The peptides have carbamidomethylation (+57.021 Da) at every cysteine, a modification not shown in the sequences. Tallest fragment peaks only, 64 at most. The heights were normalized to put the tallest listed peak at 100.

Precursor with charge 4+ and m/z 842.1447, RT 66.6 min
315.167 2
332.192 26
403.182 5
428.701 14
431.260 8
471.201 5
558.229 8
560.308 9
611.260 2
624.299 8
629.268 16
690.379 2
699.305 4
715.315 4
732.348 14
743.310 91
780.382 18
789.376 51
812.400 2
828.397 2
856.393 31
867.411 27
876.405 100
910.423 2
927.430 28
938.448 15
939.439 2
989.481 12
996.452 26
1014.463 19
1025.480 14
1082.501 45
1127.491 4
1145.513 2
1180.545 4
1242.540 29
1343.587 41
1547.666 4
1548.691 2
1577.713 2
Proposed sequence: HAFDSANLASMSSLDLKGDNSGGTISGGDEVNAK
Confidence: almost certain
Chemical formula: C138H221N41O55S | Calculated mass: 3364.5477 Da | Error: +0.6 ppm | Explained intensity: 69% | Bond coverage: 17 of 33 | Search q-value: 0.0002
Matched peaks: y3-17 at 315.167; y3 at 332.192; int SSLD at 403.182; b8(2+) at 428.701; y4 at 431.260; b4 at 471.201; b5 at 558.229; y5 at 560.308; b6-18 at 611.260; b6 at 629.268; a7 at 715.315; y7 at 732.348; b7 at 743.310; y8 at 789.376; a8 at 828.397; b8 at 856.393; y9 at 876.405; b9 at 927.430; y10 at 989.481; b10-18 at 996.452; b10 at 1014.463; b11-18 at 1127.491; b11 at 1145.513; b15 at 1547.666; y17 at 1577.713
Likely also present: DLITCGSASGVCAAFR, charge 2, m/z 842.89; its peaks: y7 at 780.382; y8 at 867.411; y9 at 938.448; y10 at 1025.480; y11 at 1082.501; y12 at 1242.540; y13 at 1343.587

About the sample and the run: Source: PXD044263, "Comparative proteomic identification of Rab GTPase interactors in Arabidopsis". In terms of species, the sample is from Arabidopsis thaliana. The sample: strain: Col-0; material: roots; treatment: naphthyl acetic acid; dose: 5 µM; time: 3 days after treatment (17 days growth); medium: 0.3x Murashige and Skoog, 1% sucrose, liquid; extract: anti-GFP co-immunoprecipitation of crosslinked microsomes. Proteins were proteolysed with trypsin. The instrument was Q Exactive.